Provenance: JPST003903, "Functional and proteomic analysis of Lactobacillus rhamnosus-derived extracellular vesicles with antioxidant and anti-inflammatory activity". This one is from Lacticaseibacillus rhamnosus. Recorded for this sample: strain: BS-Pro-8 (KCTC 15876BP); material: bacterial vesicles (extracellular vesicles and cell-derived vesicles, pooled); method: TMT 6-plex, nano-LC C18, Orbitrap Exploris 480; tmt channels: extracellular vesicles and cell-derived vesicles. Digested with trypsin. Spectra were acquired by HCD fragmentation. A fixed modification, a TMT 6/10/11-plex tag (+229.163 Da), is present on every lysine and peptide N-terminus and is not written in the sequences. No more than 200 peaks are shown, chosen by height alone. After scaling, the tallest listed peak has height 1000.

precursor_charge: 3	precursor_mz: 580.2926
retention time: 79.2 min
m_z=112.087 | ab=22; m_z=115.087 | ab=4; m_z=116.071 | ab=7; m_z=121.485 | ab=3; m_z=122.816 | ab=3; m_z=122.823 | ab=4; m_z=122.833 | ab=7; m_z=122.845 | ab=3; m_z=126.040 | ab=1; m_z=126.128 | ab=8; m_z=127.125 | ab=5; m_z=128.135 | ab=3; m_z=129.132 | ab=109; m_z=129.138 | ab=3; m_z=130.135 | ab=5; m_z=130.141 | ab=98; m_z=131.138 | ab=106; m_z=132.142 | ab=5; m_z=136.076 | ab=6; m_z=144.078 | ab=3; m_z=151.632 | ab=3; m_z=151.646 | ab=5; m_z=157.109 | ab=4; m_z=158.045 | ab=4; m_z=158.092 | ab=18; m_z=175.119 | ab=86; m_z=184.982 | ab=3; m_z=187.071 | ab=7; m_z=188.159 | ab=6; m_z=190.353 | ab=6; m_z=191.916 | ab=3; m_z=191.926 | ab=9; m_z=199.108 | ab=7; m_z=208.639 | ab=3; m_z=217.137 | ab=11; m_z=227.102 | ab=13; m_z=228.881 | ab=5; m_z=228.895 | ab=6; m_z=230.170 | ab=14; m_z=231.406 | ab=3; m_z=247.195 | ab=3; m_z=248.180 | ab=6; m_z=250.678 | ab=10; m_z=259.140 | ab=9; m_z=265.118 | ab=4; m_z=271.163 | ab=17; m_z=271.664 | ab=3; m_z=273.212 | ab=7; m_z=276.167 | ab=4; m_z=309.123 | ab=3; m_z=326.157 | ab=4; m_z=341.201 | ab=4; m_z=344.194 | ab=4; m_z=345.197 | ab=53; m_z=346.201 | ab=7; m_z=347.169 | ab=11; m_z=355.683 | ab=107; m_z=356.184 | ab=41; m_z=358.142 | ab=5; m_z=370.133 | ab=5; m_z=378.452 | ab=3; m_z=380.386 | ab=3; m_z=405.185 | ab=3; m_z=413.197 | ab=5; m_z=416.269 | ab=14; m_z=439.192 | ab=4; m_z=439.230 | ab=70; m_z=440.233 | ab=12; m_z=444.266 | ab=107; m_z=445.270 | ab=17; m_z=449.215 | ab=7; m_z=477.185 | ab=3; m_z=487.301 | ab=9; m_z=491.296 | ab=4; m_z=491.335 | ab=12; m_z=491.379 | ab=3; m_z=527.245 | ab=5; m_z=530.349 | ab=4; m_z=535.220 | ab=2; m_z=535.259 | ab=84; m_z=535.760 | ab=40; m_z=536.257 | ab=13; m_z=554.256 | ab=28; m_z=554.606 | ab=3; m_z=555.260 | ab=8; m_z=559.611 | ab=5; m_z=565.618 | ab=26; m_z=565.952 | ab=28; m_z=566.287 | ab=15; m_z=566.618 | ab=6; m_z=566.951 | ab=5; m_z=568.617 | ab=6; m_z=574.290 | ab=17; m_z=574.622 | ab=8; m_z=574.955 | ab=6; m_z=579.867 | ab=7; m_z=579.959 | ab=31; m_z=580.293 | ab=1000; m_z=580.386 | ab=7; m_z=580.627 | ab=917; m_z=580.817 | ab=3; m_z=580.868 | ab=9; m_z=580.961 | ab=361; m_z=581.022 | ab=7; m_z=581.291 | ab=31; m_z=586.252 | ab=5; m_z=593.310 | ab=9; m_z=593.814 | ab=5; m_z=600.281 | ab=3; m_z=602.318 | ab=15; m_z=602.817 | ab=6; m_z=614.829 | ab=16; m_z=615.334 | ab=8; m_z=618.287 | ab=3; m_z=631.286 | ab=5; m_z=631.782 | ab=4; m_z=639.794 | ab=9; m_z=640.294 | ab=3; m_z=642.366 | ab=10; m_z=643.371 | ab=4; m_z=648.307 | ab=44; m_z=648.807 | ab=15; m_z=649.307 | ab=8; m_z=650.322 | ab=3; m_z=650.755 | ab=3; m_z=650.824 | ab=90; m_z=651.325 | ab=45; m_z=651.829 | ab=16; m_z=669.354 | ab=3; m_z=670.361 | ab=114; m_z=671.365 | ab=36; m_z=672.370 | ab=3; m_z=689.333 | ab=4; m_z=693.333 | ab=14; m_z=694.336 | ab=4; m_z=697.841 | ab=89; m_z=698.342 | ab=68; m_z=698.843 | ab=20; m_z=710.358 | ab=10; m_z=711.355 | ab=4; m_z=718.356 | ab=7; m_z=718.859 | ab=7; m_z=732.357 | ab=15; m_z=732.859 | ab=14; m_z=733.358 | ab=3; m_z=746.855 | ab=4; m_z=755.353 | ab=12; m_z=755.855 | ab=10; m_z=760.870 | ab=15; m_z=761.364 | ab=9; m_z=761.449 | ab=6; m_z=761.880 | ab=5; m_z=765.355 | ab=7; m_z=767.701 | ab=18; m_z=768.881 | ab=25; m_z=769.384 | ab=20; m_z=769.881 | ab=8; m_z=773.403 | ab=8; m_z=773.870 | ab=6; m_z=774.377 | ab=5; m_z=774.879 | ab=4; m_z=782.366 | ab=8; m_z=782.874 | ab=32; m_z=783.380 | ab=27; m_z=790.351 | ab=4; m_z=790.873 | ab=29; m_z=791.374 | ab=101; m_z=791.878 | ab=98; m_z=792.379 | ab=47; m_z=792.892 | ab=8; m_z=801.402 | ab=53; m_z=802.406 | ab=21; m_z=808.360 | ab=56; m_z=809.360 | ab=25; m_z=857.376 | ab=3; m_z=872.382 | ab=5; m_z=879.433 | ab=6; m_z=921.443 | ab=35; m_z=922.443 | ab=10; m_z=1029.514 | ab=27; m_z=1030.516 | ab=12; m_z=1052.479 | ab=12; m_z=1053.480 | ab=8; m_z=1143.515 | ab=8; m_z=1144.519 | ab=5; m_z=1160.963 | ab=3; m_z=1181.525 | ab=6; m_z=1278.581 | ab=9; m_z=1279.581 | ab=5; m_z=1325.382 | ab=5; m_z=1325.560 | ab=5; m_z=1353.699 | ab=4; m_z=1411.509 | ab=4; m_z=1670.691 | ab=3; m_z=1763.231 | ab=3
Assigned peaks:
175.119 → y1
276.167 → y2
439.230 → y3
554.256 → y4
710.358 → y5
355.683 → y5^2+
413.197 → y6^2+
535.259 → y8^2+
648.307 → y10^2+
697.841 → y11^2+
345.197 → b1
444.266 → b2
670.361 → b4
801.402 → b5
1029.514 → b7
593.310 → b8^2+
650.824 → b9^2+
732.357 → b10^2+
782.874 → b11^2+
157.109 → y1-H2O
158.092 → y1-NH3
259.140 → y2-NH3
693.333 → y5-NH3
347.169 → y5-NH3^2+
808.360 → y6-NH3
921.443 → y7-NH3
1052.479 → y8-NH3
1181.525 → y9-NH3
1278.581 → y10-NH3
639.794 → y10-NH3^2+
689.333 → y11-NH3^2+
773.870 → b11-H2O^2+
416.269 → a2
642.366 → a4
773.403 → a5
574.290 → p-H2O^3+
580.293 → p^3+
199.108 → PE-CO internal
227.102 → PE internal
265.118 → YT internal
358.142 → PEM internal
586.252 → PEMID internal
112.087 → imm(R-NH3)
136.076 → imm(Y)
230.170 → tag ion
126.128 → reporter
127.125 → reporter
128.135 → reporter
129.132 → reporter
129.138 → reporter
130.135 → reporter
130.141 → reporter
131.138 → reporter
132.142 → reporter 13C
346.201 → b1 13C
356.184 → y5^2+ 13C
440.233 → y3 13C
445.270 → b2 13C
535.760 → y8^2+ 13C
536.257 → y8^2+ 13C2
555.260 → y4 13C
574.622 → p-H2O^3+ 13C
574.955 → p-H2O^3+ 13C2
580.627 → p^3+ 13C
580.961 → p^3+ 13C2
581.291 → p^3+ 13C3
593.814 → b8^2+ 13C
640.294 → y10-NH3^2+ 13C
643.371 → a4 13C
648.807 → y10^2+ 13C
649.307 → y10^2+ 13C2
651.325 → b9^2+ 13C
651.829 → b9^2+ 13C2
671.365 → b4 13C
672.370 → b4 13C2
694.336 → y5-NH3 13C
698.342 → y11^2+ 13C
698.843 → y11^2+ 13C2
711.355 → y5 13C
732.859 → b10^2+ 13C
733.358 → b10^2+ 13C2
774.377 → b11-H2O^2+ 13C
774.879 → b11-H2O^2+ 13C2
783.380 → b11^2+ 13C
802.406 → b5 13C
809.360 → y6-NH3 13C
922.443 → y7-NH3 13C
1030.516 → b7 13C
1053.480 → y8-NH3 13C
1279.581 → y10-NH3 13C
Peptide: DVPEMIDRDYTR - confident, 99%
PTMs: only the fixed ones | Elemental formula: C71[13C]4H120N19[15N]O25S | Calculated mass: 1737.8559 Da | Error: +0.1 ppm | Bond coverage: 10 of 11 | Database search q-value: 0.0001 | Neutral mass: 1737.856 Da | Residues whose order the peaks leave open: P3-E4